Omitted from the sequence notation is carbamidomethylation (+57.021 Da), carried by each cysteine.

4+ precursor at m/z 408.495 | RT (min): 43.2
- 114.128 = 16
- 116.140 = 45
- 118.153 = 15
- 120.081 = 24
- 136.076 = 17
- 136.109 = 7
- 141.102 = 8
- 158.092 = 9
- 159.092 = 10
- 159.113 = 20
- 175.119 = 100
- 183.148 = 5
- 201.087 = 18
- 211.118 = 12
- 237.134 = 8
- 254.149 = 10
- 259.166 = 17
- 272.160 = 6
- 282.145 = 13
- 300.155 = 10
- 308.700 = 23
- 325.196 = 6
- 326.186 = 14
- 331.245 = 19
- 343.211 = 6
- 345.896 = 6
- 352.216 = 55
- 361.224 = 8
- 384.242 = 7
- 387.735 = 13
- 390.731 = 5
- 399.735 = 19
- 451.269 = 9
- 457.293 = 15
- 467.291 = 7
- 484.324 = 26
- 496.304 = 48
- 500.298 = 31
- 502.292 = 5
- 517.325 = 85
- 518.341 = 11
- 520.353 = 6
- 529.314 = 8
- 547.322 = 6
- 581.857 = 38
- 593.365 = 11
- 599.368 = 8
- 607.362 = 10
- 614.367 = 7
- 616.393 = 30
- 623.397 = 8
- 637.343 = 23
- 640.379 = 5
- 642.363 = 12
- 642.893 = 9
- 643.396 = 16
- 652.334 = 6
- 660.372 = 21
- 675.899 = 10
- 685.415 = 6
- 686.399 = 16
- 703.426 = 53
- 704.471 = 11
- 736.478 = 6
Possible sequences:
#1 [Dimethyl:2H(4)]-TFAEDK[Dimethyl:2H(4)]TYK[Dimethyl:2H(4)]YIR: fairly confident
Theoretical neutral mass: 1629.9520 Da; Matched intensity: 26%; Bonds covered: 6 of 11; Order not fixed by the main ion series: T1-F2, K6-K9, Y10-I11
Peak annotations: 175.119 y1 +R, 451.269 y3 +YI, 518.341 y7++, 345.896 y7+++, 384.242 y8+++ +D, 640.379 y9++ +E, 675.899 y10++ +A, 352.216 b3 +[Dimethyl:2H(4)]-TFA, 158.092 y1-NH3, 581.857 b9-H2O++, 120.081 F immonium, 136.076 Y immonium

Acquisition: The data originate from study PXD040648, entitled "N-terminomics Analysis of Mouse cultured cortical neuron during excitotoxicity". Taxonomy: Mus musculus. RIPA lysates, acetone precipitation, reduction/alkylation, light/heavy formaldehyde dimethylation, 1:1 mixing, trypsin digestion, polyglycerol-aldehyde negative selection of N-terminal peptides (TAILS), SDB-RPS desalting, fractionation, LC-MS/MS on LTQ-Orbitrap. Proteins were proteolysed with trypsin. MS instrument: LTQ Orbitrap | fragmentation: HCD.